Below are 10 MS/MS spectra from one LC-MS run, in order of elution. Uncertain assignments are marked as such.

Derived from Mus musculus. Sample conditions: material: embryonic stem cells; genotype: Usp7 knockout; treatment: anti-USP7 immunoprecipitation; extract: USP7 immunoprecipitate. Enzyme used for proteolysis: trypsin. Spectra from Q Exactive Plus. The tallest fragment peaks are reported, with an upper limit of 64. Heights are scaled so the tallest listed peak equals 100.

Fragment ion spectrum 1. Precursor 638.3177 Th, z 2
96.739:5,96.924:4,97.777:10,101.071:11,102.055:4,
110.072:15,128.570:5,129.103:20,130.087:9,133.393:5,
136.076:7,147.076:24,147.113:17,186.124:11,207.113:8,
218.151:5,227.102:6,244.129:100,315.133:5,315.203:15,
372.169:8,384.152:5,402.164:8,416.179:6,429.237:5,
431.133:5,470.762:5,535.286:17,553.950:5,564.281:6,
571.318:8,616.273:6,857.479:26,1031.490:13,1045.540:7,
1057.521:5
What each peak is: no ion series assigned
Suggested sequence: not identified
Observed mass: 1274.621 Da

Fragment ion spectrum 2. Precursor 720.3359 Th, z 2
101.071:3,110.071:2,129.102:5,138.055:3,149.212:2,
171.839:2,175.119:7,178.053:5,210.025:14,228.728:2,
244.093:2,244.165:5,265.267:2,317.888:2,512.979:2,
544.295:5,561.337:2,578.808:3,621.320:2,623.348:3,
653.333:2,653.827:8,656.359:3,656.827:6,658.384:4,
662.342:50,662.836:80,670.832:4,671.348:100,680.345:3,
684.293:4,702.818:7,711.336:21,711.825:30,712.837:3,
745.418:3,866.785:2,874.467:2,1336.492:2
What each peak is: no ion series assigned
Suggested sequence: no reliable match
Observed mass: 1438.657 Da

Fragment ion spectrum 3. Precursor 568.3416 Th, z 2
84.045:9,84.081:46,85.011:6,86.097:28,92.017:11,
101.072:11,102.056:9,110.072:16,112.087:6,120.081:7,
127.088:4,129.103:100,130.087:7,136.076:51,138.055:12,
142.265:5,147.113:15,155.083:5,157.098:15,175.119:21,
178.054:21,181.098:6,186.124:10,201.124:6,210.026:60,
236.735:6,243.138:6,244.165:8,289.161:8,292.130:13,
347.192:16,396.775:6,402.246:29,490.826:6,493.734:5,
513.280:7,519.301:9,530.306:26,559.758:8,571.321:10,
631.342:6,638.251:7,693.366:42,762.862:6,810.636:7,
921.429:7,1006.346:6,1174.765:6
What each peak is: no ion series assigned
Suggested sequence: unidentified
Observed mass: 1134.669 Da

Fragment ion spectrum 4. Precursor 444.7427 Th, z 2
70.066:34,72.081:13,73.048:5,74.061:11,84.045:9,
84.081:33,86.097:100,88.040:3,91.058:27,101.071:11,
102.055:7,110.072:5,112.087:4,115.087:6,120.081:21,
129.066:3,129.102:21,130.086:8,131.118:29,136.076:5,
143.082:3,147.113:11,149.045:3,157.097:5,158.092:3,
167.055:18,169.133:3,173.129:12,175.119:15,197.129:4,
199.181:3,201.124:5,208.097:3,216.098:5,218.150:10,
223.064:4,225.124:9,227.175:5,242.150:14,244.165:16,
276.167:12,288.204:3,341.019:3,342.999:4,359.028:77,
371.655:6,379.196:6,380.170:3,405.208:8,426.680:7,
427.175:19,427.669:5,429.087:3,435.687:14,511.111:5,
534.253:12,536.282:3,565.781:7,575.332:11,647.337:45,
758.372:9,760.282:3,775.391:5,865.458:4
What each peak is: 74.061 is imm T; 84.045 is imm E-H2O; 86.097 is imm L/I; 101.071 is imm Q; 102.055 is imm E; 112.087 is imm R-NH3; 158.092 is y1-NH3+; 175.119 is y1+; 225.124 is b2-NH3+; 242.150 is b2+; 276.167 is y2+; 379.196 is y6-H2O++; 405.208 is y3+; 534.253 is y4+; 647.337 is y5+; 758.372 is y6-NH3+; 775.391 is y6+
Suggested sequence: LQLEETR (0.98)
Share of listed intensity explained: 36% | Backbone bonds with an ion: 6 of 6 | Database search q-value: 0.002 | Taxon: Mus musculus | Observed mass: 887.471 Da

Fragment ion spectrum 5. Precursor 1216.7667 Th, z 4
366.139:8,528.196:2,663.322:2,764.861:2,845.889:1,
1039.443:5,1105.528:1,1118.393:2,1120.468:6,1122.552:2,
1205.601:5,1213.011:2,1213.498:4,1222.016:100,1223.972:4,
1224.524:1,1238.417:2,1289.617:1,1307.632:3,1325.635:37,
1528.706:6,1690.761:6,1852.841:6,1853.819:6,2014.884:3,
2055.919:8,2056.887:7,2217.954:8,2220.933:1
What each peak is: no ion series assigned
Suggested sequence: no reliable match
Observed mass: 4863.038 Da

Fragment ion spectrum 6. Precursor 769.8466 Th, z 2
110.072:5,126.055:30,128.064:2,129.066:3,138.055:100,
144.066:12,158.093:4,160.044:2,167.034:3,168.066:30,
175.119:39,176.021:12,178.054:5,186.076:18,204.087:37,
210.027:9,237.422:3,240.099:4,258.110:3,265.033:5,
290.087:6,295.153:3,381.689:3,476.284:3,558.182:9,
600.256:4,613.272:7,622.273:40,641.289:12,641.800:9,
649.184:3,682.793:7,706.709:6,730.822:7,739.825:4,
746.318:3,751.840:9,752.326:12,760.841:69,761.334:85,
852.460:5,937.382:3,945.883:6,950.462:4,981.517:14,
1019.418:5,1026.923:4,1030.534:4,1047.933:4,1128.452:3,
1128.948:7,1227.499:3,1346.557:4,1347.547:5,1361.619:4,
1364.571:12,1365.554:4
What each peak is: no ion series assigned
Suggested sequence: unassigned
Observed mass: 1537.679 Da

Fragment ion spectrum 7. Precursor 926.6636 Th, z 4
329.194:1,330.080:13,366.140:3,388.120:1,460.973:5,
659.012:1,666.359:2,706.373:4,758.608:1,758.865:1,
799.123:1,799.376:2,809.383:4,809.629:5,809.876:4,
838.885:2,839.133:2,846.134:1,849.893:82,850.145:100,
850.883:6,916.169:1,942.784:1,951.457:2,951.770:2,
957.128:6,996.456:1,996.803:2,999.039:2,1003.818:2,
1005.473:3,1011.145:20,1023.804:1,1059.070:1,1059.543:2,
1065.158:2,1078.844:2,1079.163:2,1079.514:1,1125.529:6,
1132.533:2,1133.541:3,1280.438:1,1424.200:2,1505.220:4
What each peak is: no ion series assigned
Suggested sequence: unassigned
Observed mass: 3702.625 Da

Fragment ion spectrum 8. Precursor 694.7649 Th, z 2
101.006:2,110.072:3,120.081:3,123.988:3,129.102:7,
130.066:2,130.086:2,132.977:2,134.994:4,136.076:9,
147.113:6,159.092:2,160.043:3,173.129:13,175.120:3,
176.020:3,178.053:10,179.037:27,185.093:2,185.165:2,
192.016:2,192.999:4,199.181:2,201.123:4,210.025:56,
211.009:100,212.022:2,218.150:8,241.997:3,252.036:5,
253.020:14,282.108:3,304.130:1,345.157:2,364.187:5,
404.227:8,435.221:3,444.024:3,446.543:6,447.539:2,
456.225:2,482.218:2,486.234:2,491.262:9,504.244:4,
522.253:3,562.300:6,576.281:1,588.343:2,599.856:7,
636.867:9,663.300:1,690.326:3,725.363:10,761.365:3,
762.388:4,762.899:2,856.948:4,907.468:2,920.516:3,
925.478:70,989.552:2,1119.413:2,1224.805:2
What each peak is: no ion series assigned
Suggested sequence: unidentified
Observed mass: 1387.515 Da

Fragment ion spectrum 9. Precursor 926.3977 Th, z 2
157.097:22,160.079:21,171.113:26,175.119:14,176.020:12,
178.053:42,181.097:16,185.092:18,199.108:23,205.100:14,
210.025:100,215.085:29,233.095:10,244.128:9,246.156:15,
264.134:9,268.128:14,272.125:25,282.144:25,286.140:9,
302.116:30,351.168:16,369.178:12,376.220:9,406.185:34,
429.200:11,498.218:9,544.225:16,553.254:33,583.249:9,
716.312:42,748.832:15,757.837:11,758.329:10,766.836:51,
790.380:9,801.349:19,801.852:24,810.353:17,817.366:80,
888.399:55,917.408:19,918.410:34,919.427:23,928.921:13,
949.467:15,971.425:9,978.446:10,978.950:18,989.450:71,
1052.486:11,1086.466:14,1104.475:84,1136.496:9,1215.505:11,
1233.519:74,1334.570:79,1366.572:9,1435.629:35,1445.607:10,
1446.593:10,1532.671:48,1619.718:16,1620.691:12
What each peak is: no ion series assigned
Suggested sequence: unassigned
Observed mass: 1850.781 Da

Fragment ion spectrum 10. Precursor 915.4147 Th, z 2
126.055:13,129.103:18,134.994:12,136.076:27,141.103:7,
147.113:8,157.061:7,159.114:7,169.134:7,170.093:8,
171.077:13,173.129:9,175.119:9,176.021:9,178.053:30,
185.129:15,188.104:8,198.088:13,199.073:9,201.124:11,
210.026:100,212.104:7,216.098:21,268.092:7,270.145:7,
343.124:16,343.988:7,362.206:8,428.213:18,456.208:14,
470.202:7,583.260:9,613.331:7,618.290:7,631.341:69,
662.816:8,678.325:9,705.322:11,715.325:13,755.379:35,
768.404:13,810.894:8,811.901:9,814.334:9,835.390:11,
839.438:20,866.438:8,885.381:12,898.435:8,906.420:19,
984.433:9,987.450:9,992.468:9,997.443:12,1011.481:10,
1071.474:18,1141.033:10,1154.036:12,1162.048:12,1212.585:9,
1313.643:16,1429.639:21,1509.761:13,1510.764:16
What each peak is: 136.076 is imm Y; 175.119 is y1+; 185.129 is b2+; 715.325 is y12++; 814.334 is y6+; 885.381 is y7+; 906.420 is precursor-H2O++; 984.433 is y8+; 1071.474 is y9+; 1429.639 is y12+
Suggested sequence: AISEPNFSVAYANMC(cam)R (0.85)
Share of listed intensity explained: 17% | Backbone bonds with an ion: 7 of 15 | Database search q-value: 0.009 | Taxon: Mus musculus | Observed mass: 1828.815 Da